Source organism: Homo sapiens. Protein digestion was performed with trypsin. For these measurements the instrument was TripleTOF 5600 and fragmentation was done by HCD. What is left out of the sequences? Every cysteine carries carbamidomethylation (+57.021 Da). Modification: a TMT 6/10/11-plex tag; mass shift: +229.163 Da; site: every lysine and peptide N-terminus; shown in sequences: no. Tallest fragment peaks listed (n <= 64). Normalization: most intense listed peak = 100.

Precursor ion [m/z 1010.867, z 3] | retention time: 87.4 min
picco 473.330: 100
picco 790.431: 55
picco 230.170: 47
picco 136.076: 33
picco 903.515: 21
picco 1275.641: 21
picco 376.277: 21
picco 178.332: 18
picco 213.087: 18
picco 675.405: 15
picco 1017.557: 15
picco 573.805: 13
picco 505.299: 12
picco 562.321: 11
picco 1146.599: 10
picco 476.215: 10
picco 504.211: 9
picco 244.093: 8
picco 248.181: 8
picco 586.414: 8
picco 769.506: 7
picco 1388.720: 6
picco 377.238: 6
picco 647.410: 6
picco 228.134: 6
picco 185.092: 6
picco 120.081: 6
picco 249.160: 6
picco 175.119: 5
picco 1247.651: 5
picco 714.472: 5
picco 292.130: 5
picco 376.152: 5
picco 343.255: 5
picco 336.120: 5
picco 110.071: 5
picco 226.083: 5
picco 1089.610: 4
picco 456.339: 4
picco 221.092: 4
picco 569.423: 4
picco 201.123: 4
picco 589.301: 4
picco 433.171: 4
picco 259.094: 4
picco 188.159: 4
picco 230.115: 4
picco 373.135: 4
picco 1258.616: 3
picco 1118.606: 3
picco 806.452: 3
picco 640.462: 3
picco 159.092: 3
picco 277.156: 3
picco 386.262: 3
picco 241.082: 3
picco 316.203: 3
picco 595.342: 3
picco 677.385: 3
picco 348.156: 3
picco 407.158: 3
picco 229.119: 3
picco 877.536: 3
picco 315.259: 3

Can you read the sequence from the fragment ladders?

Precursor m/z 1010.867, charge 3+, neutral mass 3029.579 Da.

Stepping through the y ions from the C-terminus, beginning from water plus a proton (19.018):
y1 376.277: +357.259 = K(+229.16)
y2 473.330: +97.053 = P
y3 586.414: +113.084 = L/I
y(n) 714.472: +128.058 = a gap, perhaps Q, or A + G
y(n) 877.536: +163.064 = Y
y(n) 1089.610: +212.074 = a gap, perhaps D + P
Remaining mass between the last y ion and MH+: 1940.98 = residues not identified by this step

b ions, from the N-terminus, starting at a proton (1.007):
b1 377.238: +376.231 = F with the terminal +229.16
b2 505.299: +128.061 = Q
b3 562.321: +57.022 = G
b4 675.405: +113.084 = L/I
b5 790.431: +115.026 = D
b6 903.515: +113.084 = L/I
b7 1017.557: +114.042 = N
b8 1146.599: +129.042 = E
b9 1275.641: +129.042 = E
b10 1388.720: +113.079 = L/I

Joining the ladders at b 1388.720 and y 1089.610: 553.26 = residues not identified by this step

Together the steps give FQGLDLNEEL[gap 553.26][gap 212.074]Y[gap 128.058]LPK, with each open stretch written as its mass. Any L could be I.

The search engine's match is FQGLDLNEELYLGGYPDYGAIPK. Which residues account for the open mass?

The gap of 553.26 is YLGGY, calculated 553.254.
The gap of 212.074 is PD, calculated 212.080.
The gap of 128.058 is GA, calculated 128.059.
Total: 3029.579 Da calculated, 3029.579 Da from the precursor.

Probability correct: 0.99
Annotation:
* 120.081 = immonium F
* 136.076 = immonium Y
* 185.092 = internal PD-CO
* 201.123 = internal LD-CO
* 213.087 = internal PD
* 221.092 = internal GY
* 226.083 = internal NE-H2O
* 228.134 = internal LN
* 229.119 = internal LD
* 230.170 = intact tag
* 241.082 = internal EE-H2O
* 244.093 = internal NE
* 249.160 = internal LY-CO
* 259.094 = internal EE
* 277.156 = internal LY
* 292.130 = internal YGA
* 336.120 = internal DYG
* 373.135 = internal NEE
* 376.152 = internal YPD
* 376.277 = y1
* 377.238 = b1
* 407.158 = internal DYGA
* 433.171 = internal GYPD
* 473.330 = y2
* 504.211 = internal PDYGA
* 505.299 = b2
* 562.321 = b3
* 586.414 = y3
* 647.410 = a4
* 675.405 = b4
* 714.472 = y5
* 790.431 = b5
* 877.536 = y6
* 903.515 = b6
* 1017.557 = b7
* 1089.610 = y8
* 1118.606 = a8
* 1146.599 = b8
* 1247.651 = a9
* 1258.616 = b9-NH3
* 1275.641 = b9
* 1388.720 = b10